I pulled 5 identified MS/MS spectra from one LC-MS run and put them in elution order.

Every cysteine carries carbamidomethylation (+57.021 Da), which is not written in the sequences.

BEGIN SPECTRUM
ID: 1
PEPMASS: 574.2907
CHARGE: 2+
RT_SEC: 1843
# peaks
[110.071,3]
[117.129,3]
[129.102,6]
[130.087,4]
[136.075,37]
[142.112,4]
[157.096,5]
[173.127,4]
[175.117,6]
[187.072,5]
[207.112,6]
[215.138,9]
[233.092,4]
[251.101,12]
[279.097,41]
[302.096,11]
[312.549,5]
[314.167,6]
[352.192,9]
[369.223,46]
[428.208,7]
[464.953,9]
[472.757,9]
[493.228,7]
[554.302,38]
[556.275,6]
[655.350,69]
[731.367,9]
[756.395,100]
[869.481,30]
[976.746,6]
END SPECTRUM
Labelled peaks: y1 175.117 | y3 369.223 | y5 554.302 | y6 655.350 | y7 756.395 | y8 869.481 | b2 279.097 | b4 493.228 | y3-NH3 352.192 | a2 251.101 | internal-IT 215.138 | Imm-Y 136.075
Candidate peptides:
  YDITTGQPPR (confidence 99%)
Monoisotopic mass: 1146.5669 Da
Bonds covered: 6 of 9
Taxon: Homo sapiens

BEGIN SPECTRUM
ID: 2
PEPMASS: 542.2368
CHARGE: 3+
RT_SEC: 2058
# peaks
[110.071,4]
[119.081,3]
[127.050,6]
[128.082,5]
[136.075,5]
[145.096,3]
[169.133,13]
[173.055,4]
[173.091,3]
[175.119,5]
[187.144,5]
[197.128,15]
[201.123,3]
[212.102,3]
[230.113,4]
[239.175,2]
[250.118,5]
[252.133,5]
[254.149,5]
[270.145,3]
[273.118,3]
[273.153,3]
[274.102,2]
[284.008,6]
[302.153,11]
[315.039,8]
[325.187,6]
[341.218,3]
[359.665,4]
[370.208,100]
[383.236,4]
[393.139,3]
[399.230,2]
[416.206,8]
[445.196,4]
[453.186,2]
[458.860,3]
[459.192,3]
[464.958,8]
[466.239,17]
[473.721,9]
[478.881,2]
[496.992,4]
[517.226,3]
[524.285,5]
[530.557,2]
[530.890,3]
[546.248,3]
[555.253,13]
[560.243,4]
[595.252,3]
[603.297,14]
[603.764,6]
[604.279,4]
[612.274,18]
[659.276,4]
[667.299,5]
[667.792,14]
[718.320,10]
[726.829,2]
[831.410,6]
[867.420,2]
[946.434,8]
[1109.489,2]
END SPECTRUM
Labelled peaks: y1 175.119 | y4 466.239 | y5 603.297 | y5²⁺ 302.153 | y6 718.320 | y6²⁺ 359.665 | y7 831.410 | y7²⁺ 416.206 | y8 946.434 | y8²⁺ 473.721 | y9 1109.489 | y9²⁺ 555.253 | y10²⁺ 612.274 | y12²⁺ 726.829 | b2 173.055 | b3 274.102 | y9-H2O²⁺ 546.248 | y10-NH3²⁺ 603.764 | y11-H2O²⁺ 667.299 | y11-NH3²⁺ 667.792 | internal-NYD 393.139 | Imm-H 110.071 | Imm-Y 136.075
Candidate peptides:
  GDTQNYDLDHGFSR (confidence 99%)
Monoisotopic mass: 1623.6914 Da
Bonds covered: 10 of 13
Taxon: Homo sapiens

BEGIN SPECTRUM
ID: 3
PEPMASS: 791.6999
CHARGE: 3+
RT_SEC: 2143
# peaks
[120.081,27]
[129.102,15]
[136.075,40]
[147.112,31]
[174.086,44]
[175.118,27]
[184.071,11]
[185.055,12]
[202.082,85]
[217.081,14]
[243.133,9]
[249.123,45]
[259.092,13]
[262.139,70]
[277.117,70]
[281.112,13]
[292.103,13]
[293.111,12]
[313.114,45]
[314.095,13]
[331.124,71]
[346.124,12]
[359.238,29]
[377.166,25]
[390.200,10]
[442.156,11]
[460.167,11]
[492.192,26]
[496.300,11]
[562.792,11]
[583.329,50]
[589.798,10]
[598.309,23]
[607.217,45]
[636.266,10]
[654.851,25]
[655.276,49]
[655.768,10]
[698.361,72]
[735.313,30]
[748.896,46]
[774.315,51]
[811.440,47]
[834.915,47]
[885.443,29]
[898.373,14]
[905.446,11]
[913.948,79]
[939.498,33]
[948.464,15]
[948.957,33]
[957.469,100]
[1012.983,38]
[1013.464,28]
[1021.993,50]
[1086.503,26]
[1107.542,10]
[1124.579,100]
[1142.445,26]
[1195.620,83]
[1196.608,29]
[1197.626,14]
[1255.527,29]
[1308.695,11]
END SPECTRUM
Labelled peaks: y1 175.118 | y3 359.238 | y4 496.300 | y5 583.329 | y6 698.361 | y7 811.440 | y8 939.498 | y10 1124.579 | y10²⁺ 562.792 | y11 1195.620 | y11²⁺ 598.309 | y12 1308.695 | y12²⁺ 654.851 | y14²⁺ 748.896 | y16²⁺ 834.915 | y17²⁺ 885.443 | y18²⁺ 913.948 | y19²⁺ 957.469 | y20²⁺ 1021.993 | y21²⁺ 1086.503 | b2 202.082 | b3 331.124 | b4 460.167 | y10-NH3 1107.542 | y11-NH3²⁺ 589.798 | y18-NH3²⁺ 905.446 | y19-H2O²⁺ 948.464 | y19-NH3²⁺ 948.957 | y20-H2O²⁺ 1012.983 | y20-NH3²⁺ 1013.464 | b2-H2O 184.071 | b2-NH3 185.055 | b3-H2O 313.114 | b3-NH3 314.095 | b4-H2O 442.156 | a2 174.086 | internal-SE 217.081 | internal-EE 259.092 | internal-SEE 346.124
Candidate peptides:
  NSEESGTGDTSLAGQQLDSHALR (confidence 99%)
Monoisotopic mass: 2372.0840 Da
Bonds covered: 17 of 22
Taxon: Homo sapiens

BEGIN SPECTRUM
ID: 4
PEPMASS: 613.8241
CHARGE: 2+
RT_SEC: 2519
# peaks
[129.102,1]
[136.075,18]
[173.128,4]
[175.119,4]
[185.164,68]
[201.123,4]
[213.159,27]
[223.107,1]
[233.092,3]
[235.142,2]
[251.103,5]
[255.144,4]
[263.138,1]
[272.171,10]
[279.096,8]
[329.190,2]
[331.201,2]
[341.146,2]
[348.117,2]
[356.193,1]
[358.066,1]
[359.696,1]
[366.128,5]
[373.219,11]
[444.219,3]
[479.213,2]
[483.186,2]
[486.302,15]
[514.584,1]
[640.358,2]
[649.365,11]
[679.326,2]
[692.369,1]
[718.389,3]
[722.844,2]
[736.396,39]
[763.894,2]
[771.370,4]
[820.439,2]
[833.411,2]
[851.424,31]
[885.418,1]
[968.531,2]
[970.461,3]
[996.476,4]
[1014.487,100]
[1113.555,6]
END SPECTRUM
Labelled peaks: y1 175.119 | y2 272.171 | y3 373.219 | y4 486.302 | y5 649.365 | y6 736.396 | y7 851.424 | y8 1014.487 | y9 1113.555 | b2 213.159 | y2-NH3 255.144 | y3-NH3 356.193 | y6-H2O 718.389 | y6-H2O²⁺ 359.696 | y7-H2O 833.411 | y8-H2O 996.476 | a2 185.164 | internal-SY-CO 223.107 | internal-SY-H2O 233.092 | internal-VY-CO 235.142 | internal-SY 251.103 | internal-VY 263.138 | internal-YD 279.096 | internal-YDS-H2O 348.117 | internal-YDS 366.128 | internal-DSYL 479.213 | Imm-Y 136.075
Candidate peptides:
  LVYDSYLTPR (confidence 99%)
Monoisotopic mass: 1225.6343 Da
Bonds covered: 9 of 9
Taxon: Homo sapiens

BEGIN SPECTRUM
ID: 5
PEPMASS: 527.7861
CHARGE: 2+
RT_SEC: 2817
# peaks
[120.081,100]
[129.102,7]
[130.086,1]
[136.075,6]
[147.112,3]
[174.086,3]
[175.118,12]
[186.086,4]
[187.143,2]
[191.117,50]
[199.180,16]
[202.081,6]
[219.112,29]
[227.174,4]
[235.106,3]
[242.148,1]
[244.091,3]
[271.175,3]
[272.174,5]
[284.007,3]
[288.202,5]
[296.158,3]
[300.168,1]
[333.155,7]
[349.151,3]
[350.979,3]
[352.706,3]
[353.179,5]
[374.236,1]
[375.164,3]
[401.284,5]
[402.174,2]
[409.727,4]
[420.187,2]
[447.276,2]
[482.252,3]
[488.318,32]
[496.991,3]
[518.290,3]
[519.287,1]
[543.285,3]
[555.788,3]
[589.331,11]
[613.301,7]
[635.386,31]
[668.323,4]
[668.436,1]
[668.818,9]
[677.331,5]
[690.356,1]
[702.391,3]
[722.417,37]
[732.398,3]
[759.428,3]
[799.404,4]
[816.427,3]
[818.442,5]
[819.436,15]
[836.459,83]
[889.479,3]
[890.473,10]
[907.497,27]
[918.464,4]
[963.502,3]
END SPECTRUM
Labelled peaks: y1 175.118 | y2 288.202 | y3 401.284 | y4 488.318 | y5 635.386 | y6 722.417 | y7 836.459 | y8 907.497 | b2 219.112 | b3 333.155 | b4 420.187 | y2-NH3 271.175 | y6-H2O²⁺ 352.706 | y7-H2O 818.442 | y7-NH3 819.436 | y7-H2O²⁺ 409.727 | y8-H2O 889.479 | y8-NH3 890.473 | b4-H2O 402.174 | a2 191.117 | internal-NS-CO 174.086 | internal-AN 186.086 | internal-IL-CO 199.180 | internal-NS 202.081 | internal-IL 227.174 | internal-SF 235.106 | internal-NSF 349.151 | Imm-F 120.081
Candidate peptides:
  FANSFSILR (confidence 99%)
Monoisotopic mass: 1053.5607 Da
Bonds covered: 8 of 8
Taxon: Homo sapiens

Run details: The specimen is from Homo sapiens. Fragmentation technique: HCD.